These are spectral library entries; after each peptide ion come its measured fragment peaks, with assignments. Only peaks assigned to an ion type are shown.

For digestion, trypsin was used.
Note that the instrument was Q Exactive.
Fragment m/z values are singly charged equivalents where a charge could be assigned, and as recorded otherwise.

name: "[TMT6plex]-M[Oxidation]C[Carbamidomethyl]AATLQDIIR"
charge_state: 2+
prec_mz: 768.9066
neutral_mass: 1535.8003
msms:
- [158.0922, 60, "y1-NH3"]
- [175.1189, 370, "y1"]
- [230.1701, 1000, "tag ion"]
- [271.1761, 76, "y2-NH3"]
- [288.2028, 39, "y2"]
- [401.2869, 323, "y3"]
- [473.2374, 67, "b2-CH4SO"]
- [544.2750, 63, "b3-CH4SO"]
- [615.3118, 110, "b4-CH4SO"]
- [716.3594, 113, "b5-CH4SO"]
- [757.4551, 34, "y6"]
- [829.4420, 54, "b6-CH4SO"]
- [957.5009, 31, "b7-CH4SO"]
- [1000.5759, 145, "y9"]
- [1072.5284, 200, "b8-CH4SO"]
- [1160.6069, 82, "y10"]
Match confidence: near certain, 99%